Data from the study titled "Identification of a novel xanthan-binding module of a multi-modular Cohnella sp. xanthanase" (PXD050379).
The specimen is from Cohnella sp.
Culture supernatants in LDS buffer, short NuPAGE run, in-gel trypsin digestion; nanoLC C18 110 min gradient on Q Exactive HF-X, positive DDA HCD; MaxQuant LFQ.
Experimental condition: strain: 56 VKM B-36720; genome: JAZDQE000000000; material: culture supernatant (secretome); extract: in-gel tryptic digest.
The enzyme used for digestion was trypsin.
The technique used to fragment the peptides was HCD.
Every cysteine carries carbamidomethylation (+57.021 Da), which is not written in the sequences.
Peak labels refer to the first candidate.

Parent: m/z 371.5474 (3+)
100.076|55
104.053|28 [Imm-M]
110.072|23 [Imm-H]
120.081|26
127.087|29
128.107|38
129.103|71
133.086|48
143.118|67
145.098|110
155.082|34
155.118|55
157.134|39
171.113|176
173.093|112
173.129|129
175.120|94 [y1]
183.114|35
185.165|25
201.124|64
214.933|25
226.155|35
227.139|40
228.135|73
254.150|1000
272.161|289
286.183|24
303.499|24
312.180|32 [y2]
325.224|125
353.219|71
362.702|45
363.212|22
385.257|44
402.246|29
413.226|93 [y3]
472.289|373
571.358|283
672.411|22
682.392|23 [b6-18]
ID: KVLDMLTHR 0.90
Error: +2.8 ppm
Matched intensity: 7%
Backbone bonds with an ion: 3 of 8
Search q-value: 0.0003
Residues the ladder does not order: K1-L6